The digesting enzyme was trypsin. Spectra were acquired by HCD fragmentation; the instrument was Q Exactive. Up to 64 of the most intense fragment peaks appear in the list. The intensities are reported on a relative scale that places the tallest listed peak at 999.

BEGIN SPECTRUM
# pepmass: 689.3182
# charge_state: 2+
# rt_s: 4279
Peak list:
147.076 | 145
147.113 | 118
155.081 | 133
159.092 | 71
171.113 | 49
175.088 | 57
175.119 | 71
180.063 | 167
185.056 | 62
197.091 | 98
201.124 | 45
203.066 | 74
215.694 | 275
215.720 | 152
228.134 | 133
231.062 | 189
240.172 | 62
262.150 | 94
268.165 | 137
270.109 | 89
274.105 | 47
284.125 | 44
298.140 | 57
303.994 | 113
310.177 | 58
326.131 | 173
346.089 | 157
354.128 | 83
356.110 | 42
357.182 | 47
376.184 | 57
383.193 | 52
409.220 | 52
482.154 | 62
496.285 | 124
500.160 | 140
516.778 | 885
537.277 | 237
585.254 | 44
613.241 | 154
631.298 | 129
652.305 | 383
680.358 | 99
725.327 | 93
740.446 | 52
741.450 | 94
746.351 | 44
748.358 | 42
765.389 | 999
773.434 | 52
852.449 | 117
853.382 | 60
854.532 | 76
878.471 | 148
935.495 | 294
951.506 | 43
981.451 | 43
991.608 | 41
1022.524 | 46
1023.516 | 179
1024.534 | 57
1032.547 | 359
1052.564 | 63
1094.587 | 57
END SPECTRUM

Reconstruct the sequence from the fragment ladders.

In neutral form, the 2+ precursor at m/z 689.3182 has a mass of 1376.622 Da.

From the C-terminus, the y series, with water plus one proton (19.018) as its origin:
y1 175.119: +156.101 = R
y2 262.150: +87.031 = S
y3 409.220: +147.070 = F
y4 537.277: +128.057 = Q
y5 652.305: +115.028 = D
y6 765.389: +113.084 = L/I
y7 878.471: +113.082 = L/I
y8 935.495: +57.024 = G
y9 1032.547: +97.052 = P
Whole peptide (MH+) minus the last y ion: 345.08 = a gap that this step does not resolve

Starting from a proton (1.007), the b series reads from the N-terminus:
b2 231.062: +230.055 = perhaps D + D
b3 346.089: +115.027 = D
b5 500.160: +154.071 = a mass that would fit G + P
b6 613.241: +113.081 = L/I

So far the sequence reads [230.055]DPGLLDQFSR, with masses in place of the unread parts. Leu and Ile weigh the same, so both are written L.

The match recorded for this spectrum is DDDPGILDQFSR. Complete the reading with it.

- DD: calculated 230.054, observed 230.055
The whole peptide comes to 1376.621 Da, against 1376.622 measured.

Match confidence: almost certain
Ion assignments:
- 155.08: PG internal
- 171.11: GI internal
- 175.12: y1
- 203.07: a2
- 231.06: b2
- 262.15: y2
- 268.17: PGI internal
- 270.11: DPG internal
- 346.09: b3
- 383.19: y6^2+
- 409.22: y3
- 482.15: b5-H2O
- 500.16: b5
- 516.78: y9^2+
- 537.28: y4
- 585.25: a6
- 613.24: b6
- 652.31: y5
- 748.36: y6-NH3
- 765.39: y6
- 878.47: y7
- 935.50: y8
- 1032.55: y9